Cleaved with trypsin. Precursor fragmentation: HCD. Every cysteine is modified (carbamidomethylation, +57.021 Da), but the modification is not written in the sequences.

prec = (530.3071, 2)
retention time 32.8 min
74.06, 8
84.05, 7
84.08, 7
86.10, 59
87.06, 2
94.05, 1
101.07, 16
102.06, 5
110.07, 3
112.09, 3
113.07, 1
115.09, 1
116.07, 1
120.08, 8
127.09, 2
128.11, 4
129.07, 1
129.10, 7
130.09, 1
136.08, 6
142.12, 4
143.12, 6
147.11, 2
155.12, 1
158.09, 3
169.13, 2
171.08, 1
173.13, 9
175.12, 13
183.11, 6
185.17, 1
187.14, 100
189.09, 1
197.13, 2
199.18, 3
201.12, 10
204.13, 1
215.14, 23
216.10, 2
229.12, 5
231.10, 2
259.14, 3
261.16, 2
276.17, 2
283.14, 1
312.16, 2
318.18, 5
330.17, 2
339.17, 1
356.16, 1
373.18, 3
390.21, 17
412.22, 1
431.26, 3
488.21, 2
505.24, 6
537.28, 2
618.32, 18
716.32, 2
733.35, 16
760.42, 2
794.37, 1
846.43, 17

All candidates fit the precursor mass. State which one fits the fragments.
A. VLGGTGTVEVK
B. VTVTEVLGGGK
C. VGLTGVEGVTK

Best fit: B

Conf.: 0.99
Peak annotations:
- 74.06: imm. T
- 84.05: imm. E-H2O
- 84.08: imm. K-NH3
- 86.10: imm. L/I
- 102.06: imm. E
- 129.10: y1-H2O
- 130.09: y1-NH3
- 147.11: y1
- 173.13: a2
- 183.11: b2-H2O
- 201.12: b2
- 204.13: y2
- 261.16: y3
- 312.16: int VTE-H2O
- 318.18: y4
- 330.17: int VTE
- 431.26: y5
- 760.42: y8
Apparently also in the isolation window: TLLDIDNTR, charge 2, m/z 530.79; its peaks: y1 175.12, b2 215.14, y2 276.17, y3 390.21, y4 505.24, y5 618.32, y6 733.35, y7 846.43